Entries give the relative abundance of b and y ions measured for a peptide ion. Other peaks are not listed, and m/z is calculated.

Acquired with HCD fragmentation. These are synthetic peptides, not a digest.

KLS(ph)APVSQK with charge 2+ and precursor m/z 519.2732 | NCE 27
147.11 25 y1
242.19 32 b2
275.17 7 y2
362.20 19 y3
382.19 5 b7 2+
461.27 12 y4
480.22 8 b4
558.32 27 y5
629.36 33 y6
676.34 14 b6
796.36 100 y7
891.43 8 b8
909.44 7 y8

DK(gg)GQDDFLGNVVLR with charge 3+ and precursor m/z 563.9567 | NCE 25
175.12 4 y1
288.20 8 y2
300.70 2 y5 2+
358.17 5 b2
385.75 8 y7 2+
387.16 5 b6 2+
387.27 32 y3
415.19 2 b3
460.69 7 b7 2+
486.34 11 y4
545.74 2 b9 2+
600.38 21 y5
602.77 3 b10 2+
652.30 5 b11 2+
657.40 100 y6
658.28 3 b5
770.49 21 y7
773.31 23 b6
917.56 2 y8
920.37 61 b7
1033.46 6 b8
1090.48 3 b9
1204.52 3 b10

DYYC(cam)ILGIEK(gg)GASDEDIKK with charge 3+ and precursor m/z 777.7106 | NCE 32
147.11 18 y1
275.21 31 y2
279.10 68 b2
388.29 18 y3
417.71 2 y7 2+
442.16 23 b3
503.32 10 y4
602.19 15 b4
602.81 25 y10 2+
632.36 18 y5
667.33 18 y11 2+
715.28 4 b5
723.88 11 y12 2+
747.39 11 y6
752.39 55 y13 2+
808.93 58 y14 2+
834.42 40 y7
865.47 31 y15 2+
905.46 21 y8
945.49 28 y16 2+
962.48 100 y9
1027.02 22 y17 2+
1204.62 27 y10
1333.66 32 y11
1446.74 6 y12
1503.76 31 y13
1616.85 12 y14

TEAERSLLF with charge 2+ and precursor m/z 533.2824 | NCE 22
166.09 77 y1
231.10 65 b2
279.17 39 y2
302.13 6 b3
337.66 1 b6 2+
394.20 25 b7 2+
418.24 1 y7 2+
431.18 2 b4
450.74 47 b8 2+
479.29 2 y4
482.76 2 y8 2+
587.28 5 b5
635.39 6 y5
674.31 4 b6
764.43 12 y6
787.39 81 b7
835.47 100 y7
900.48 99 b8
964.51 3 y8

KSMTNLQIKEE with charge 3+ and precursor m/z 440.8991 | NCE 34
148.06 97 y1
216.13 9 b2
277.10 16 y2
347.17 28 b3
405.20 100 y3
448.22 19 b4
518.28 56 y4
562.27 47 b5
587.32 6 b10 2+
646.34 12 y5
675.35 25 b6

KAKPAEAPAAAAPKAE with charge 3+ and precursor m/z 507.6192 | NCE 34
148.06 4 y1
200.14 6 b2
219.10 6 y2
222.63 4 y4 2+
258.14 2 y5 2+
328.23 6 b3
329.18 2 y7 2+
347.19 9 y3
348.71 13 b7 2+
397.23 28 b8 2+
413.23 48 y9 2+
425.29 1 b4
432.75 27 b9 2+
444.25 100 y4
448.75 2 y10 2+
468.27 20 b10 2+
496.32 4 b5
503.79 11 b11 2+
515.28 32 y5
539.31 3 b12 2+
586.32 31 y6
597.31 2 y13 2+
625.37 9 b6
657.36 37 y7
696.40 46 b7
728.39 27 y8
793.46 1 b8
825.45 15 y9
864.49 7 b9
896.48 1 y10
935.53 4 b10
1006.57 2 b11
1077.61 2 b12

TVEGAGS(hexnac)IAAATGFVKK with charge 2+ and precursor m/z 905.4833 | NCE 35
147.11 7 y1
201.12 57 b2
275.21 28 y2
330.17 9 b3
374.28 12 y3
387.19 14 b4
458.22 7 b5
515.25 5 b6
521.34 12 y4
578.37 38 y5
679.41 39 y6
750.45 50 y7
821.49 62 y8
892.53 100 y9
1005.61 35 y10
1352.74 2 y12